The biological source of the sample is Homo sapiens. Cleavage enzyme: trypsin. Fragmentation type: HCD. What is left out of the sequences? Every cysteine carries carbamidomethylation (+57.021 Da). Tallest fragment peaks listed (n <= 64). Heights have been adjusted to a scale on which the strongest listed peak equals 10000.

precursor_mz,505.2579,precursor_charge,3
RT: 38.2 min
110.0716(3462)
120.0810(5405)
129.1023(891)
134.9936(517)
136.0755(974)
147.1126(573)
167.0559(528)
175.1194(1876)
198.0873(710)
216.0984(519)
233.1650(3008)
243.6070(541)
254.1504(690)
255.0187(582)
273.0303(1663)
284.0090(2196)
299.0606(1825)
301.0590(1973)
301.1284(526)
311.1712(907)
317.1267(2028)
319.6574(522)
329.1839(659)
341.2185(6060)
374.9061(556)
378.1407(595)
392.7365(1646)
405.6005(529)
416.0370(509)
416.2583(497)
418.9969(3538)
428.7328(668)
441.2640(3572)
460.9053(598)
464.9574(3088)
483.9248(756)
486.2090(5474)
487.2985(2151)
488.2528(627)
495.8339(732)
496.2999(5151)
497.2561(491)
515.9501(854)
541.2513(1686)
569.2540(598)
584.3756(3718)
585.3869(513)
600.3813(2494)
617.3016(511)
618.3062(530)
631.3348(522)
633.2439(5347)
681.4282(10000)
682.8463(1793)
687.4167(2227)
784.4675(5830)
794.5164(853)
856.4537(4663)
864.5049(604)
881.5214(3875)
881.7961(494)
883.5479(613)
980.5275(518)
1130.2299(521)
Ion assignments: y1+ at 175.1194; y3+ at 416.2583; y4+ at 487.2985; y5+ at 600.3813; y6+ at 687.4167; y7+ at 784.4675; y7++ at 392.7365; y8+ at 881.5214; y8++ at 441.2640; b2+ at 301.1284; b4+ at 486.2090; b4++ at 243.6070; b5+ at 633.2439; b5++ at 317.1267; precursor-CH4SO+++ at 483.9248; imm H at 110.0716; imm Y at 136.0755
Possible identities:
  HYQGM[+15.9949]PPSLAQLR, near certain
Mass error: +0.8 ppm; Bond coverage: 9 of 12; Residues whose order the peaks leave open: H1-Y2, Q3-G4, Q11-L12